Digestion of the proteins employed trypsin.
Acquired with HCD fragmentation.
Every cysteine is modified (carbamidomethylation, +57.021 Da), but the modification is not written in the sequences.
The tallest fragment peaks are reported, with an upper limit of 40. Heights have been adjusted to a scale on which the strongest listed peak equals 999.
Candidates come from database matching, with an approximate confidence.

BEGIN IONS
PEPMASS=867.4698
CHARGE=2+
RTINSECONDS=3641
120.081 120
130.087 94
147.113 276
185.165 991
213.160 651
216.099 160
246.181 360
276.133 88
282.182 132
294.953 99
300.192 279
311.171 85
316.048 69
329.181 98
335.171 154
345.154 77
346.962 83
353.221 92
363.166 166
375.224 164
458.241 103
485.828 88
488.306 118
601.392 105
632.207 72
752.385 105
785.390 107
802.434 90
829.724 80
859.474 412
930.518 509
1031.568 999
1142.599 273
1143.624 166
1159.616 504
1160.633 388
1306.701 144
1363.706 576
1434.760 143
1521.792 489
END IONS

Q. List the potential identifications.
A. LVSAGFQTAEELLEVK (almost certain)

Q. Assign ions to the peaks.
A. immonium F 120.081; y1-NH3 130.087; y1 147.113; a2 185.165; b2 213.160; internal SAG 216.099; y2 246.181; internal FQ 276.133; b3-H2O 282.182; b3 300.192; b4-H2O 353.221; internal SAGF 363.166; y3 375.224; y4 488.306; y5 601.392; y14-H2O^2 752.385; y7 859.474; y8 930.518; y9 1031.568; y10-NH3 1142.599; y10 1159.616; y11 1306.701; y12 1363.706; y13 1434.760; y14 1521.792

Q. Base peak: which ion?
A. m/z 1031.568 is due to y9, that is, the last 9 residues (TAEELLEVK), charge 1+.

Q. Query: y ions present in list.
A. y1, y2, y3, y4, y5, y7, y8, y9, y10, y11, y12, y13 and y14.

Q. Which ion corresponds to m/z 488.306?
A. The peak at m/z 488.306 comes from y4, that is, the last 4 residues (LEVK), charge 1+.

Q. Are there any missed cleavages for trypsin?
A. None.